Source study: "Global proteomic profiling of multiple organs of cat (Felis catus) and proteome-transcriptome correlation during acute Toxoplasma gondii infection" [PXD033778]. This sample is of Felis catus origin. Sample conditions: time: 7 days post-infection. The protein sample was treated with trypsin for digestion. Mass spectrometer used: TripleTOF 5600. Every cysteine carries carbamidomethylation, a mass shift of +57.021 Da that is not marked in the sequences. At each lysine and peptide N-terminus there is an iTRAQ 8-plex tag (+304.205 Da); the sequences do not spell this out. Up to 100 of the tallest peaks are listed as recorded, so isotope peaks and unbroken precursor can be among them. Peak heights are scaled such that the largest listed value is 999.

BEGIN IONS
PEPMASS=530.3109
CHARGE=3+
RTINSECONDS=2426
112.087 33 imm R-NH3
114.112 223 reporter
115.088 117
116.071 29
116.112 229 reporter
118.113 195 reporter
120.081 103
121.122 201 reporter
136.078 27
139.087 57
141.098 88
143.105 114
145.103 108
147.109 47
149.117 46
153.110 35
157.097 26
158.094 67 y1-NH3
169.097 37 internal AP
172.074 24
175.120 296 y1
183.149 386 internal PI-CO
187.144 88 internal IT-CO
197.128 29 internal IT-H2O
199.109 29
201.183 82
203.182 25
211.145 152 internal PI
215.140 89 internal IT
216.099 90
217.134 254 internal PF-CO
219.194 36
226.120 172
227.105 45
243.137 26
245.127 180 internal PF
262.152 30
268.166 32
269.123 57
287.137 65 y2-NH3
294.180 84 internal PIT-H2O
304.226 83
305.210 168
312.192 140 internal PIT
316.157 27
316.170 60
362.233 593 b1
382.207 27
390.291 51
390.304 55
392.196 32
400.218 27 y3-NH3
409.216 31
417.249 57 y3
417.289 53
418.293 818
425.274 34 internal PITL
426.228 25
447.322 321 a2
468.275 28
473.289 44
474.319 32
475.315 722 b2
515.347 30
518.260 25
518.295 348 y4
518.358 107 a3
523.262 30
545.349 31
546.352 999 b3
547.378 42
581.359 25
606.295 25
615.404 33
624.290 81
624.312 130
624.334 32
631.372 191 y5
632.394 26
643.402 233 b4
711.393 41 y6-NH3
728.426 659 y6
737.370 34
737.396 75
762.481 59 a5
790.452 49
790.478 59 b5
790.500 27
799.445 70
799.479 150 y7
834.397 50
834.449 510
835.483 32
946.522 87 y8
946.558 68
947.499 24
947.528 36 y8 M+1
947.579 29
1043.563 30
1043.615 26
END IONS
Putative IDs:
1) GLAPFAPITLER (0.90)
Modified residues: only the fixed ones
Monoisotopic mass: 1587.9291 Da
Precursor error: -11.5 ppm
Matched intensity: 62%
Bond coverage: 10 of 11
Protein's organism: Felis catus
Observed mass: 1587.911 Da